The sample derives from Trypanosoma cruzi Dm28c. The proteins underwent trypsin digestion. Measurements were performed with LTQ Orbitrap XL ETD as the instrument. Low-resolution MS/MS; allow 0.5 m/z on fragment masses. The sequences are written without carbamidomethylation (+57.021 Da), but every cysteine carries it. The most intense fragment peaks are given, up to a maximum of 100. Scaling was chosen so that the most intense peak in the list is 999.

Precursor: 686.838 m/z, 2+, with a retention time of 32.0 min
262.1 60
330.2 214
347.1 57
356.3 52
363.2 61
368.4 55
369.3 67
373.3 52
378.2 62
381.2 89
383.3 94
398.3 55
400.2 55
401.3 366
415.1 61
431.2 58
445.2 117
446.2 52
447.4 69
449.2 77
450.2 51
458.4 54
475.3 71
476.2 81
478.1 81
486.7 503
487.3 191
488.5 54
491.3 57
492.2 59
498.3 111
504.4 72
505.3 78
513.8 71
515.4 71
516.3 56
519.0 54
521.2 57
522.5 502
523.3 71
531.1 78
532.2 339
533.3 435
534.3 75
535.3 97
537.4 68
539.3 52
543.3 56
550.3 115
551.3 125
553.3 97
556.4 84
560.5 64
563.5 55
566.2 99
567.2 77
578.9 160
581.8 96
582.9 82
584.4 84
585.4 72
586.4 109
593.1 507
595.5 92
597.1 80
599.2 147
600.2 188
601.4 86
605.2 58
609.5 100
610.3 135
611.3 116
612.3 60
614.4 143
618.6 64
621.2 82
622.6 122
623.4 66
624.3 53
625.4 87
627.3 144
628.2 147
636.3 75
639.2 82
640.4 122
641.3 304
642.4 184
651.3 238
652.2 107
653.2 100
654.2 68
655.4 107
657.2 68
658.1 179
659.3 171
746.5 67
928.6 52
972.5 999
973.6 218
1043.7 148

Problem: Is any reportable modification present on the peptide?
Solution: No modifications to list.

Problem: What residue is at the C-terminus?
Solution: Arginine (R)

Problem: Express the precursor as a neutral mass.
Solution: Multiplying (m/z − 1.00728) by 2 gives a neutral mass of 1371.661 Da.

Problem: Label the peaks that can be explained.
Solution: 972.5 [y8], 486.7 [y8²⁺], 522.5 [y9²⁺], 401.3 [b4], 973.6 [y8 M+1], 330.2 [b3], 487.3 [y4-NH3], 578.9 [y10²⁺], 1043.7 [y9], 627.3 [b6], 498.3 [b5], 383.3 [b4-H2O], 504.4 [y4], 746.5 [y6], 488.5 [y4-NH3 M+1], 373.3 [a4]

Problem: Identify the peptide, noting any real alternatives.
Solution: TDIAPEQNESLR (confident)

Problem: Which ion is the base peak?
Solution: m/z 972.5 is y8: the last 8 residues (PEQNESLR), charge 1+.

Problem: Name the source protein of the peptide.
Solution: Malic enzyme (TCDM_00812, V5BAP6), residues 280 to 291.

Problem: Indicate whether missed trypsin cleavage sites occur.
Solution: The peptide contains none.

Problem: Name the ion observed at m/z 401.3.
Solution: What appears at m/z 401.3 is b4, namely the first 4 residues (TDIA), charge 1+.